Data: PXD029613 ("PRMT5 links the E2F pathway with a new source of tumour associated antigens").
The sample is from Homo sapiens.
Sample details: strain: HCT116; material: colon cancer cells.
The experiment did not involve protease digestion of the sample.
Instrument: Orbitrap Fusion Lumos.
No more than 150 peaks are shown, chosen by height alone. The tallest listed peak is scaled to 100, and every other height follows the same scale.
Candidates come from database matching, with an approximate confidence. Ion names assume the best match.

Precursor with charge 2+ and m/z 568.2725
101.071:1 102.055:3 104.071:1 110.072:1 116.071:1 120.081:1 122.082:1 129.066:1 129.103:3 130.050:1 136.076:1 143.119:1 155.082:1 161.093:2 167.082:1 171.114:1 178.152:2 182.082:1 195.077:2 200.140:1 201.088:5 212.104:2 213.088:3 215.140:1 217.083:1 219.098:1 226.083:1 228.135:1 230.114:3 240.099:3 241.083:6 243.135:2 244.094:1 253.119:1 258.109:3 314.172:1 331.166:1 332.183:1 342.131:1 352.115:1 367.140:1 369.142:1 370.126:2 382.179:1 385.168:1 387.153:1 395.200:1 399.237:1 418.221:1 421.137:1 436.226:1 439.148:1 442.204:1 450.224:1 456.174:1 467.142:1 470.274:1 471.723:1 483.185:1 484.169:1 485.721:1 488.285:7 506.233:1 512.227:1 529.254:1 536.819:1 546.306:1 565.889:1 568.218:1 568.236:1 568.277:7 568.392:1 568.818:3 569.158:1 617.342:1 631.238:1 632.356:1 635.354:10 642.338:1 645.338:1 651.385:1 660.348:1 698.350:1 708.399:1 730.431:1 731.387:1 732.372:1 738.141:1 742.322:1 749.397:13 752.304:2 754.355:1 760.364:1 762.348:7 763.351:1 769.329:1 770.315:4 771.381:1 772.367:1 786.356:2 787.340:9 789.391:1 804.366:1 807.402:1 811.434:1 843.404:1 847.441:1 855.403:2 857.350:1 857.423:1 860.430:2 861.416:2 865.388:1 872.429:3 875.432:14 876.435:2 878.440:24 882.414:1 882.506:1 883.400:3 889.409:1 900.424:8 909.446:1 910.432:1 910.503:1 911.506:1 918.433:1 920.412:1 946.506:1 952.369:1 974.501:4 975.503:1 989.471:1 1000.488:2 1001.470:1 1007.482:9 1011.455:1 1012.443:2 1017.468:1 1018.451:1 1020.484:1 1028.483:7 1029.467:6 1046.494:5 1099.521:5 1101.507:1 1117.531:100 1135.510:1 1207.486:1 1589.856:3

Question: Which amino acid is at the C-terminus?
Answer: Alanine, written A.

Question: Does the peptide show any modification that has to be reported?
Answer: Modifications to report: none.

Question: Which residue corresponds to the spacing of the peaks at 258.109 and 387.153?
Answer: Between the peaks lies a gap of 129.044, matching glutamate (E), for which the residue mass is 129.043.

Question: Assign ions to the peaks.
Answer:
ion	m/z
a1	101.07
imm E	102.06
imm F	120.08
y2-H2O	201.09
int(LE-CO)	215.14
y2	219.10
int(EN-H2O)	226.08
a2	230.11
b2-H2O	240.10
b2-NH3	241.08
int(LE)	243.14
int(EN)	244.09
b2	258.11
y3-H2O	314.17
y3	332.18
b3-H2O	369.14
b3-NH3	370.13
b3	387.15
int(RLE)	399.24
int(NFR)	418.22
b7-H2O^2	450.22
y4-H2O	470.27
b4-H2O	483.19
b4-NH3	484.17
y4	488.29
int(FRLE)	546.31
prec^2	568.28
y5-H2O	617.34
b5-NH3	631.24
y5	635.35
y6-H2O	731.39
y6-NH3	732.37
y6	749.40
b6-H2O	786.36
b6-NH3	787.34
b6	804.37
y7-H2O	860.43
y7-NH3	861.42
y7	878.44
b7-NH3	900.42
y8-H2O	989.47
y8	1007.48
b8-H2O	1028.48
b8-NH3	1029.47
b8	1046.49

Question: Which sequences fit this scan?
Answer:
#1 QEENFRLEA - 99%

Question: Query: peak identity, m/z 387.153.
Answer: You are looking at b3 at m/z 387.153, which corresponds to the first 3 residues (QEE), charge 1+.